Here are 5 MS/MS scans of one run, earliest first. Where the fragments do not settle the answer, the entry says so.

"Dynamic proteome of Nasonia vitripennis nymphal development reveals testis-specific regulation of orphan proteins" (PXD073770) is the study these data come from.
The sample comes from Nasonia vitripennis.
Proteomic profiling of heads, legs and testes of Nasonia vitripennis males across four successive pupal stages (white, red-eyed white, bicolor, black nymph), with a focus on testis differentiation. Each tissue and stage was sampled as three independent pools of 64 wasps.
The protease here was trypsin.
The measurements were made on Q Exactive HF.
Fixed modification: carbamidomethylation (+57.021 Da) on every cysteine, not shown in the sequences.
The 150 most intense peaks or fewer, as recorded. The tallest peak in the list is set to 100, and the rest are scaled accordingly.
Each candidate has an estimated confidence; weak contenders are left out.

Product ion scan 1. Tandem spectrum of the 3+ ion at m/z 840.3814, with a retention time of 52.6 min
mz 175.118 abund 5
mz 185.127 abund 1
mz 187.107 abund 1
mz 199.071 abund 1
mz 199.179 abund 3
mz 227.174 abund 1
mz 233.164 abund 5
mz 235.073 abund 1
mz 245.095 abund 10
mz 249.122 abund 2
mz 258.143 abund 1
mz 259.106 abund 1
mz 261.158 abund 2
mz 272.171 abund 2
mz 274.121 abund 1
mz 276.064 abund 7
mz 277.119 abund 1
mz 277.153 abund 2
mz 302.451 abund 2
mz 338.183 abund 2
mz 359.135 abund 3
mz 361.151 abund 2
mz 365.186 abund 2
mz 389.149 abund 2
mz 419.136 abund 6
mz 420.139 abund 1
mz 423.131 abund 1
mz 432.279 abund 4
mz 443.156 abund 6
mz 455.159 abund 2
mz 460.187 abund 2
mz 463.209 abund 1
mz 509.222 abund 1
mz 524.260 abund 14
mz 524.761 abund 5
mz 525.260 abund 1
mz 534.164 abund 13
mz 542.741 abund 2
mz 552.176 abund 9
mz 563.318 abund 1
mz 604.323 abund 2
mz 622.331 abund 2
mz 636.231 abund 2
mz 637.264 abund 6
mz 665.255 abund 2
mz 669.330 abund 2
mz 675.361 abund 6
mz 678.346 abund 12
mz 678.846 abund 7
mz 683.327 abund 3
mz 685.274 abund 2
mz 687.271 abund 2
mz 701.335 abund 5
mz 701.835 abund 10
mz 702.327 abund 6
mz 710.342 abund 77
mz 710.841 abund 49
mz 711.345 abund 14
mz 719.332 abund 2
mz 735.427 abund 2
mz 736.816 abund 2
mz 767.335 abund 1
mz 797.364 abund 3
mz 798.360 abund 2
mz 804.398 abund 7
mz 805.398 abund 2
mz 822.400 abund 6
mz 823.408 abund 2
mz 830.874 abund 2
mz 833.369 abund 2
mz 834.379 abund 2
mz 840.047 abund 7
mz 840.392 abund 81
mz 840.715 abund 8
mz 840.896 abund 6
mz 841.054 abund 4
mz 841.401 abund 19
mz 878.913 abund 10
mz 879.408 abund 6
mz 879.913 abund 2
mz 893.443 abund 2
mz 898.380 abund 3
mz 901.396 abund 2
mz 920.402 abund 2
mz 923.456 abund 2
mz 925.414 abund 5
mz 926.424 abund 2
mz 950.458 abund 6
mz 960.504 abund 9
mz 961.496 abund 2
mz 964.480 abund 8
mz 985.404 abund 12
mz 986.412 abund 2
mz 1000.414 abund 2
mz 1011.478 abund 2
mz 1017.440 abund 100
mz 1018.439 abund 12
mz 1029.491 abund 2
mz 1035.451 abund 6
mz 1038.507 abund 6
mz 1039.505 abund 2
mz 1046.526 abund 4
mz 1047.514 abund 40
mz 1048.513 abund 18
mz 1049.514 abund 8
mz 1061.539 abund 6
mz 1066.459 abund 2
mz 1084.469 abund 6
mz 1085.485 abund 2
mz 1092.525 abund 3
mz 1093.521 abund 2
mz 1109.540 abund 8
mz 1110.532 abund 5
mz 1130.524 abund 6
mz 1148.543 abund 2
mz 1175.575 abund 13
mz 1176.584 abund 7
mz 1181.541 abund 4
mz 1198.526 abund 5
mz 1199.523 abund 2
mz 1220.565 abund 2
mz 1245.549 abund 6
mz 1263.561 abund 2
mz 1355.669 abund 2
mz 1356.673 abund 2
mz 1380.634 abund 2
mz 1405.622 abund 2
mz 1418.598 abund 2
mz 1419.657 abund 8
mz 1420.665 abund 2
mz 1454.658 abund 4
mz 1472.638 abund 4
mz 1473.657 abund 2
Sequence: LCSGEHIGALAM[Oxidation]SEPGAGSDVVSMK (90%)
Precursor mass error: -11.0 ppm; Cleavages seen: 14 of 24; Protein match: Isovaleryl-CoA dehydrogenase, mitochondrial (100123480, A0A7M7GC17); Observed mass: 2518.122 Da; Order not fixed by the main ion series: L1-C2, G4-I7, G8-A9, S13-E14, G18-S19, S23-K25
Ion assignments:
y3: 365.186
y5: 563.318
y6: 678.346
y8: 822.400
y9: 893.443
y10: 950.458
y11: 1047.514
y11++: 524.260
y13: 1263.561
b2: 274.121
b3: 361.151
b7: 797.364
b9: 925.414
b9++: 463.209
b10: 1038.507
b11: 1109.540
b14: 1472.638
b14++: 736.816
y8-H2O: 804.398
y11-H2O: 1029.491
b14-H2O: 1454.658
prec-H2O+++: 834.379
prec+++: 840.392
y11++ isotope: 524.761
y11++ 2nd isotope: 525.260
b7 isotope: 798.360
y8-H2O isotope: 805.398
y8 isotope: 823.408
b9 isotope: 926.424
b10 isotope: 1039.505
y11 isotope: 1048.513
y11 2nd isotope: 1049.514

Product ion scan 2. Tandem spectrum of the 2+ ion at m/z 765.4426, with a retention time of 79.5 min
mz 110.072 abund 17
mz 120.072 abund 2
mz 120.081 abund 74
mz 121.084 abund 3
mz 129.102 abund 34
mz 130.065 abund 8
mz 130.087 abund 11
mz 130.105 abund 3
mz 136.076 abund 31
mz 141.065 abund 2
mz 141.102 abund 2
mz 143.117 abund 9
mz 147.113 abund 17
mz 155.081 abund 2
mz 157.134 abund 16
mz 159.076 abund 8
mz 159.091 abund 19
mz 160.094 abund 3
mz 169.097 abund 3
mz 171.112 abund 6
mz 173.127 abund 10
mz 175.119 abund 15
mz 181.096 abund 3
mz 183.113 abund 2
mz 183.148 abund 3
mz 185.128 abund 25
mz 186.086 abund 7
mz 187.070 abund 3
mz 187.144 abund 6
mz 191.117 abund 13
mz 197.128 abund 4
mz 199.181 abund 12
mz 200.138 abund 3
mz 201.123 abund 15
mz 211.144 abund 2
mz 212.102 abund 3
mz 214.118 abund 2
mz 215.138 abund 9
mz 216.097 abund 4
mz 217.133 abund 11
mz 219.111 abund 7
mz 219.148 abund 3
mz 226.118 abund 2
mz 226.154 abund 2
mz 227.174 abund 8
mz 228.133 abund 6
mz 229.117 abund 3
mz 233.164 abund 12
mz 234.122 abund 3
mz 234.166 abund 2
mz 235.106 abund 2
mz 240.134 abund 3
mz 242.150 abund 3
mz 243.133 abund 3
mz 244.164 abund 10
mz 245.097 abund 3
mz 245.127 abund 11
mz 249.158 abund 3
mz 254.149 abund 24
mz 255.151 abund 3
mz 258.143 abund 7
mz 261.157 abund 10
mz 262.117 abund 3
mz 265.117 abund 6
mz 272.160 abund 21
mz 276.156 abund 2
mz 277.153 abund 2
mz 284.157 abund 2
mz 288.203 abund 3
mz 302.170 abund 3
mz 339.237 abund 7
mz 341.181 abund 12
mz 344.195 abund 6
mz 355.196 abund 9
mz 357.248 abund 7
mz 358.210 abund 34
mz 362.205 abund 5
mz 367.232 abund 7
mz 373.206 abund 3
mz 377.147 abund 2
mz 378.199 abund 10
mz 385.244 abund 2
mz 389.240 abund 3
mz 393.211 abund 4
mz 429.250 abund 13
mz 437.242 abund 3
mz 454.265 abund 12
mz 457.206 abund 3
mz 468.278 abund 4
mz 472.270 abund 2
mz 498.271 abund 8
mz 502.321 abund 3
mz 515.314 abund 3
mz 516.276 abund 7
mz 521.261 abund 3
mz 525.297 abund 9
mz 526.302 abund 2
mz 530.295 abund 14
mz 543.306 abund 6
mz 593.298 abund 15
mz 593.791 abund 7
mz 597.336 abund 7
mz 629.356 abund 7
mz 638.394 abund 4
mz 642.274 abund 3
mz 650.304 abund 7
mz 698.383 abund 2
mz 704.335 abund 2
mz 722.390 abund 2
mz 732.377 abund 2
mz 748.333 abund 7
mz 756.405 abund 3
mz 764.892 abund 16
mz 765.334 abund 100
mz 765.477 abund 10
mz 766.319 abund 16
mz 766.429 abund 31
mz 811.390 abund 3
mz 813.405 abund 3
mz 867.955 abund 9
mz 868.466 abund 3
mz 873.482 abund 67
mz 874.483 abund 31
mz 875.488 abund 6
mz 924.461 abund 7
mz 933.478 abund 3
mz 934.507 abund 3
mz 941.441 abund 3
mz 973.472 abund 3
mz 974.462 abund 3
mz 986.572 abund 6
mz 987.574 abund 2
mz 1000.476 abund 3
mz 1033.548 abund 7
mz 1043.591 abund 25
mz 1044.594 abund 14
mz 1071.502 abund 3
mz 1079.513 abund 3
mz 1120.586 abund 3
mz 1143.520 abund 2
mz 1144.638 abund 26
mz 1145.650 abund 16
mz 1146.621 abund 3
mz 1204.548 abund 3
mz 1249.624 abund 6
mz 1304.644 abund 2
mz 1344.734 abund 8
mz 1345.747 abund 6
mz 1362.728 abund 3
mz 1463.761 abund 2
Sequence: IASLTGLPFVTAPNK picked at isotope +1 (99%)
Cleavages seen: 12 of 14; Observed mass: 1528.871 Da (M+1 peak); Order not fixed by the main ion series: I1-A2, P8-F9
Ion assignments:
y1: 147.113
y2: 261.157
y3: 358.210
y4: 429.250
y5: 530.295
y6: 629.356
y8: 873.482
y8++: 437.242
y9: 986.572
y10: 1043.591
y11: 1144.638
y13: 1344.734
b2: 185.128
b3: 272.160
b4: 385.244
b6: 543.306
y1-H2O: 129.102
y1-NH3: 130.087
y3-NH3: 341.181
b3-H2O: 254.149
b4-H2O: 367.232
b5-H2O: 468.278
b6-H2O: 525.297
b7-H2O: 638.394
a2: 157.134
a3: 244.164
a4: 357.248
int. AS-H2O: 141.065
int. AP-CO: 141.102
int. GL-CO: 143.117
int. AS: 159.076
int. AP: 169.097
int. GL: 171.112
int. SL-CO: 173.127
int. SL-H2O: 183.113
int. LP-CO: 183.148
int. LT-CO: 187.144
int. LT-H2O: 197.128
int. SL: 201.123
int. LP: 211.144
int. PN: 212.102
int. LT: 215.138
int. PF-CO: 217.133
int. PF: 245.127
int. SLT: 302.170
int. PFV: 344.195
int. ASLT: 373.206
Imm-F: 120.081
Imm-F isotope: 121.084
y1-H2O isotope: 130.105
b3-H2O isotope: 255.151
b6-H2O isotope: 526.302
y8 isotope: 874.483
y8 2nd isotope: 875.488
y9 isotope: 987.574
y10 isotope: 1044.594
y11 isotope: 1145.650
y13 isotope: 1345.747

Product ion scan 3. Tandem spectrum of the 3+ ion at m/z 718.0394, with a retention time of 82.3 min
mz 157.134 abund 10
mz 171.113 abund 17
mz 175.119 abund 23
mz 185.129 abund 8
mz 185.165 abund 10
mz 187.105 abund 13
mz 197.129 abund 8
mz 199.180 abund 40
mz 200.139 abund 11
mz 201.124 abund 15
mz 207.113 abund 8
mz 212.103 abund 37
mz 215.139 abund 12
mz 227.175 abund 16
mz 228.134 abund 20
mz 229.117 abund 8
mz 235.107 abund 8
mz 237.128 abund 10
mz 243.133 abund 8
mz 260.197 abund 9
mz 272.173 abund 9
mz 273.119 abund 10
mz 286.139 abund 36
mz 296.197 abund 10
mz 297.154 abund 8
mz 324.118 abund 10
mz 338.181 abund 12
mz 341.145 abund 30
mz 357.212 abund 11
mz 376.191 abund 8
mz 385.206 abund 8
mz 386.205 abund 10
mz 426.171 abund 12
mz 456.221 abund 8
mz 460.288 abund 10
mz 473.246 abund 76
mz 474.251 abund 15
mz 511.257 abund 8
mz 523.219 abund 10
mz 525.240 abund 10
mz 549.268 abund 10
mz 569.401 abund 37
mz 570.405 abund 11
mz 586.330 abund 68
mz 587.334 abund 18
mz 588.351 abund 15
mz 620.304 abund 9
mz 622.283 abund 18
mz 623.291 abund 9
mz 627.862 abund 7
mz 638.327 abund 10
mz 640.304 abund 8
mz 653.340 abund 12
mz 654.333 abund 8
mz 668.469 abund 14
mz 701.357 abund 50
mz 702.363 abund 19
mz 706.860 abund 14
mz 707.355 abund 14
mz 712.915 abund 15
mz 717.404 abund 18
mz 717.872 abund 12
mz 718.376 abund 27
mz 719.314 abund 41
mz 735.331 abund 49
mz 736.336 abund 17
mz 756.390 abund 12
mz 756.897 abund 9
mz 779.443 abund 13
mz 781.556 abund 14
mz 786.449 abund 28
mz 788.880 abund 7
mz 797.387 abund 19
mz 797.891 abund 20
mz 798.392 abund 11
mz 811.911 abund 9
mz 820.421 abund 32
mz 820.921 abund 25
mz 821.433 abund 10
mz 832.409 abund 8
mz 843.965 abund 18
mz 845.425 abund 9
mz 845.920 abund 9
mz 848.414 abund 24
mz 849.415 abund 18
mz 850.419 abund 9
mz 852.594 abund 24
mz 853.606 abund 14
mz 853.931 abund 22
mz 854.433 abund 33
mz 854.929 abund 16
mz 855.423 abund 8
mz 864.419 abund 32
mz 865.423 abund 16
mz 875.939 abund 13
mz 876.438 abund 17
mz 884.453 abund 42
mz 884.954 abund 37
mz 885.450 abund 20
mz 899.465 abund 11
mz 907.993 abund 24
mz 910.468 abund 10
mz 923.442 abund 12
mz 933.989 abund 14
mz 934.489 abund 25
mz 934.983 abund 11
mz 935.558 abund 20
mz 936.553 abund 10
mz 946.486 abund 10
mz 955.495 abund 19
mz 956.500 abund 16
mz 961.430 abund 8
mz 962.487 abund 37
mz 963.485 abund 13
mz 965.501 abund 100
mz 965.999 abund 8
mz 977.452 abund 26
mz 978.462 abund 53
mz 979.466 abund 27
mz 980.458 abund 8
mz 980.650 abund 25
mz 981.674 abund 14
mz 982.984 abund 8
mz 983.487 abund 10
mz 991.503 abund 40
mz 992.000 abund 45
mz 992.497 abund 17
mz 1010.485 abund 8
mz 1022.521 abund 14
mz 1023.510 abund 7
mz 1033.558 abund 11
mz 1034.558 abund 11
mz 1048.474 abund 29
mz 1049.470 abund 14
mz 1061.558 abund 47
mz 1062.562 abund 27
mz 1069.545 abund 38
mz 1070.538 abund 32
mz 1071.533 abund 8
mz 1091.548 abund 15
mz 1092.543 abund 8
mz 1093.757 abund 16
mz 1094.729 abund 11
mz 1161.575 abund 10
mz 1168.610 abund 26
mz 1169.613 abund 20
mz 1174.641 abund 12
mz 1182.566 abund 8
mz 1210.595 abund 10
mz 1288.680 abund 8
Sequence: not identified
Observed mass: 2151.096 Da

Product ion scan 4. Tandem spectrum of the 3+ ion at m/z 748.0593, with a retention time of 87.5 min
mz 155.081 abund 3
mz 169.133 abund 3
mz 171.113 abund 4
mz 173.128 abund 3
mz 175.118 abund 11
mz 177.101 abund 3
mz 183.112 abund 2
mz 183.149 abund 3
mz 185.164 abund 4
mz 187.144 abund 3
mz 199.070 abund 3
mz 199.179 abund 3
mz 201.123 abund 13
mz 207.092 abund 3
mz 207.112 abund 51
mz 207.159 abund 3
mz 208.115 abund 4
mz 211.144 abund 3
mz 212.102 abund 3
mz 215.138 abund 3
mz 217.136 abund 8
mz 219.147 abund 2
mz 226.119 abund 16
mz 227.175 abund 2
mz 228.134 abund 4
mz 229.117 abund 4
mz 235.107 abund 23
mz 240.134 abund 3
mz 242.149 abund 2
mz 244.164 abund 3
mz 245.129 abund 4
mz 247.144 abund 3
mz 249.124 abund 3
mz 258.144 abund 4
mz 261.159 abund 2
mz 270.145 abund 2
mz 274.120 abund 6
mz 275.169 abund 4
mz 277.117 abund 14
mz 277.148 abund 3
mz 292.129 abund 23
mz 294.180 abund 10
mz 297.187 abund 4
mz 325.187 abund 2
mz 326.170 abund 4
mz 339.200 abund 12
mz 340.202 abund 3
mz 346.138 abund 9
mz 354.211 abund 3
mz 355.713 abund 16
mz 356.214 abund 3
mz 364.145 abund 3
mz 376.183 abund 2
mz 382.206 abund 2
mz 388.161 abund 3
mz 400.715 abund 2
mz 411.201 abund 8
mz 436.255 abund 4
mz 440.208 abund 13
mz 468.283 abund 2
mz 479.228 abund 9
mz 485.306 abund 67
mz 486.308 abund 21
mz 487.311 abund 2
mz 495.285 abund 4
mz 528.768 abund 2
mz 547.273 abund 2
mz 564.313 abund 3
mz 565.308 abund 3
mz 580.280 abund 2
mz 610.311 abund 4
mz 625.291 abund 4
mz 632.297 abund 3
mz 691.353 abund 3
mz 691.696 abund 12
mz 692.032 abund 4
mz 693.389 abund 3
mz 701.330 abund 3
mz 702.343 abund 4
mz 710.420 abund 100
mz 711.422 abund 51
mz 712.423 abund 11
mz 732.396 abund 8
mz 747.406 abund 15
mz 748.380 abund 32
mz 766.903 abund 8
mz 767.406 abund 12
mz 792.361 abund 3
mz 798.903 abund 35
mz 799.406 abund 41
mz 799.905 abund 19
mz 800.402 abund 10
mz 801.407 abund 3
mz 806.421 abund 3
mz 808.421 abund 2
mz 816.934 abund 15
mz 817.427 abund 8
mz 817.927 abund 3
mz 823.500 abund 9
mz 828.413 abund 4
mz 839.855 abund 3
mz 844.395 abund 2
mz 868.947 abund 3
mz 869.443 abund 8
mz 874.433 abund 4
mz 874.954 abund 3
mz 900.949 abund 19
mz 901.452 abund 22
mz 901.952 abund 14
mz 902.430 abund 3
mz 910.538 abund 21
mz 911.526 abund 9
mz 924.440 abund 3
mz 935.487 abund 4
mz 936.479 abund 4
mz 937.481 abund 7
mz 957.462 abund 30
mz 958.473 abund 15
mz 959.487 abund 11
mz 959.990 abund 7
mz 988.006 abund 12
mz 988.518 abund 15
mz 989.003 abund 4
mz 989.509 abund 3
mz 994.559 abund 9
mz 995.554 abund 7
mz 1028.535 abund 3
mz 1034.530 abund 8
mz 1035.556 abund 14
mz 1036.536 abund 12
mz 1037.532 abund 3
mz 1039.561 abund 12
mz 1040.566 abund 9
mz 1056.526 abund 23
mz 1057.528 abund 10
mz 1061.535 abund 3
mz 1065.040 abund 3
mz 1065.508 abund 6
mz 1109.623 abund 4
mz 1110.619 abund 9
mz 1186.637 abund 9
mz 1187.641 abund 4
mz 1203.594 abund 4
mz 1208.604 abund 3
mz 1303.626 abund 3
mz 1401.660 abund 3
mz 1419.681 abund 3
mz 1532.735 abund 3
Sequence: LGPGGLDPVEVFESLPQPLQK plus a sodium ion in place of a proton (+21.982 Da), site not determined (90%)
Observed mass: 2241.156 Da
Ion assignments:
y2: 275.169
y4: 485.306
y6: 710.420
y6++: 355.713
y7: 823.500
y8: 910.538
y9: 1039.561
y10: 1186.637
y14++: 816.934
y15++: 874.433
y18++: 988.006
y19++: 1036.536
y19+++: 691.353
y20++: 1065.040
b2: 171.113
b4: 325.187
b5: 382.206
b6: 495.285
b7: 610.311
b9: 806.421
b10: 957.462
b11: 1056.526
b12: 1203.594
b14: 1419.681
b15: 1532.735
y2-NH3: 258.144
y4-NH3: 468.283
y6-NH3: 693.389
y14-NH3++: 808.421
b14-H2O: 1401.660
a5: 354.211
a11: 1028.535
int. GPG: 212.102
int. GGL: 228.134
int. LDP: 326.170
int. LPQ: 339.200
int. FES-H2O: 346.138
int. FES: 364.145
int. VFE: 376.183
int. LPQP: 436.255
int. PQPLQ: 564.313
int. LPQ isotope: 340.202
y6++ isotope: 356.214
y4 isotope: 486.308
y4 2nd isotope: 487.311
y6 isotope: 711.422
y6 2nd isotope: 712.423
b10 isotope: 958.473
y9 isotope: 1040.566
b11 isotope: 1057.528
y10 isotope: 1187.641

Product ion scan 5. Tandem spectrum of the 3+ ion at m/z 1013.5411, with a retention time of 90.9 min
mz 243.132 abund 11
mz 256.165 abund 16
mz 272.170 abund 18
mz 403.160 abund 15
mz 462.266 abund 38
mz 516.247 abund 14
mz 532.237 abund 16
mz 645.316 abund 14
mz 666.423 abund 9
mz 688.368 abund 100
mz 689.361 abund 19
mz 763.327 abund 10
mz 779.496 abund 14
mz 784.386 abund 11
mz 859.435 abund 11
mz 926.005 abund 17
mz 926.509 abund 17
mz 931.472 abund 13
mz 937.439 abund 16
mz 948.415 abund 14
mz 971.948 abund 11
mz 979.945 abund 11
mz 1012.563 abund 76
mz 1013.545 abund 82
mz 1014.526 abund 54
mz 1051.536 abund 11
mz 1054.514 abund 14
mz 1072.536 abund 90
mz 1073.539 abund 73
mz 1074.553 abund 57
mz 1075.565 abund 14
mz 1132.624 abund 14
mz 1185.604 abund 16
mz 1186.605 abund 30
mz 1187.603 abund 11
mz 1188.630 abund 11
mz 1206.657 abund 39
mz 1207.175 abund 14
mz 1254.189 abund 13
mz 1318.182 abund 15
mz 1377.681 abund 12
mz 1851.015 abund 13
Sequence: GVVM[Oxidation]ELEDLALPLLKDVLPTADPEPAFK picked at isotope +2 (90%)
Cleavages seen: 8 of 27; Protein match: Malate dehydrogenase (100119291, A0A7M7G6L7); Observed mass: 3037.601 Da (M+2 peak); Order not fixed by the main ion series: G1-V3, M4-E5, E7-L11, P12-V17, P19-D22, P23-E24, P25-K28
Ion assignments:
y4: 462.266
y6: 688.368
y10: 1072.536
y11: 1185.604
y17: 1851.015
y17++: 926.005
b3: 256.165
b5: 532.237
b6: 645.316
b11: 1186.605
y10-H2O: 1054.514
int. EL: 243.132
y17++ isotope: 926.509
y10 isotope: 1073.539
b11 isotope: 1187.603